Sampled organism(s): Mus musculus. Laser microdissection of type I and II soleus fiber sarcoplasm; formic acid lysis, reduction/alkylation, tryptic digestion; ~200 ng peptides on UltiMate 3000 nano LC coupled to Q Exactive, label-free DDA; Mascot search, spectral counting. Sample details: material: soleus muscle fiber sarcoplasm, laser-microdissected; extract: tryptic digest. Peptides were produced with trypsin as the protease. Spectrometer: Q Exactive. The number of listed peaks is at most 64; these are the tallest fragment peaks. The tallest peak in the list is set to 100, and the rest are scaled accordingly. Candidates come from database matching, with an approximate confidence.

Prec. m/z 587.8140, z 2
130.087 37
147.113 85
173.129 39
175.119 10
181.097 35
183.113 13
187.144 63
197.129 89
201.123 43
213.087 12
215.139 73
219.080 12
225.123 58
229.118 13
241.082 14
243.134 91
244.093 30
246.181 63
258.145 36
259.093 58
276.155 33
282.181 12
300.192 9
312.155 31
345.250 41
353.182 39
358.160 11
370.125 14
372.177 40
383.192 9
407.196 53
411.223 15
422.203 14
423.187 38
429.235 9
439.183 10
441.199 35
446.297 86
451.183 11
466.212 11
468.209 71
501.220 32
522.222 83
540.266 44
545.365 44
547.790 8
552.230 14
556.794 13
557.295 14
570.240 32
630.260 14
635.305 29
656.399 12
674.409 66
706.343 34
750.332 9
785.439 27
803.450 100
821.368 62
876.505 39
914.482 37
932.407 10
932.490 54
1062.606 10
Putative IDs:
1. (+27.99)-TLEEEVTVVK - 0.90
Elemental formula: C51H87N11O20 | Matched intensity: 52% | Bonds covered: 8 of 9 | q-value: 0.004 | Source protein: Titin (Ttn, A2ASS6) | Observed mass: 1173.613 Da
Peak identities: 130.087 y1-NH3 | 147.113 y1 | 173.129 internal VT-CO | 183.113 internal VT-H2O | 201.123 internal VT | 215.139 a2 | 225.123 b2-H2O | 229.118 internal EV | 241.082 internal EE-H2O | 243.134 b2 | 246.181 y2 | 259.093 internal EE | 282.181 internal VTV-H2O | 300.192 internal VTV | 345.250 y3 | 358.160 internal EEV | 372.177 b3 | 429.235 internal EVTV | 446.297 y4 | 501.220 b4 | 545.365 y5 | 630.260 b5 | 656.399 y6-H2O | 674.409 y6 | 785.439 y7-H2O | 803.450 y7 | 914.482 y8-H2O | 932.490 y8